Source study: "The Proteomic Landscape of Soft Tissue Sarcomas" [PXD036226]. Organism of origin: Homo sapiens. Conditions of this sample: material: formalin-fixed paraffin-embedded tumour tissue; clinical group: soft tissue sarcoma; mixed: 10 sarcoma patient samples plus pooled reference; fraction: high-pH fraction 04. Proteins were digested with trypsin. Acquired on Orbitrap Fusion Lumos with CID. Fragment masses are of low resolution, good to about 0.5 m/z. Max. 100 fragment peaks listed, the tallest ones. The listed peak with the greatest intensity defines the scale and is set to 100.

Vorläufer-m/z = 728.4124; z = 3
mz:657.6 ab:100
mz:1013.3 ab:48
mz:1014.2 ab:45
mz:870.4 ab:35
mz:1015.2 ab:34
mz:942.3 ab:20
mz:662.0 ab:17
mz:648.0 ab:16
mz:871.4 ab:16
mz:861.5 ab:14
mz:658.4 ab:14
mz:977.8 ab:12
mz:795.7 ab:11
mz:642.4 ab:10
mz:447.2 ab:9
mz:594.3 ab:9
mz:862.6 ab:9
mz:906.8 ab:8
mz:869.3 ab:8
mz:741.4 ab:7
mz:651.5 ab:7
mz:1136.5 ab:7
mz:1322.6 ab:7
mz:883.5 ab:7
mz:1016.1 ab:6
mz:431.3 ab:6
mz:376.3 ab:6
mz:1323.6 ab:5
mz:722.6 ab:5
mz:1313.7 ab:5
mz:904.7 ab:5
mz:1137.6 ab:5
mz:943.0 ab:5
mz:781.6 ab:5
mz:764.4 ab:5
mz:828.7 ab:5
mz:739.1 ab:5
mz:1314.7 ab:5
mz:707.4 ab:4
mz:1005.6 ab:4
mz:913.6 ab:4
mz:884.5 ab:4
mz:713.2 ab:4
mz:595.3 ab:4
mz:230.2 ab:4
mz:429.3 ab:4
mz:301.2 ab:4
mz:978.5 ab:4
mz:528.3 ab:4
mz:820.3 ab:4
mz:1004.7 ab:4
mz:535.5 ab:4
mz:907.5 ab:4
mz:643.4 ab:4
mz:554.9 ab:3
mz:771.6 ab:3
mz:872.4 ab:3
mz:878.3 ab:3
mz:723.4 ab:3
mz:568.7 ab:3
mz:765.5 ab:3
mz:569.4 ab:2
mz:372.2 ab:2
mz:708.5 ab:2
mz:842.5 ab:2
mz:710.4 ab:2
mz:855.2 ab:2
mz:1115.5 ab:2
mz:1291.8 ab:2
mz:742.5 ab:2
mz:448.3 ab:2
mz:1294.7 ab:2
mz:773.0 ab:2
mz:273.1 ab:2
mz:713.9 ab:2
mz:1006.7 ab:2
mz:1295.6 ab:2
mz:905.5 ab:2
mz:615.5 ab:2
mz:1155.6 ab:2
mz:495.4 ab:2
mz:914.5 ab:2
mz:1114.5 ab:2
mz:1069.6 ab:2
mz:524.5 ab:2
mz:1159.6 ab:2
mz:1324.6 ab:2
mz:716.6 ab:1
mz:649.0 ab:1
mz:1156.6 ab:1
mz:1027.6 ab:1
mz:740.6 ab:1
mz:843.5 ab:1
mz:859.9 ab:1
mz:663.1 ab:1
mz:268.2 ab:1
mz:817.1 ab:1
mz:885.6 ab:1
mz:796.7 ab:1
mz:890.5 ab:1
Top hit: unassigned
Precursor neutral mass: 2182.215 Da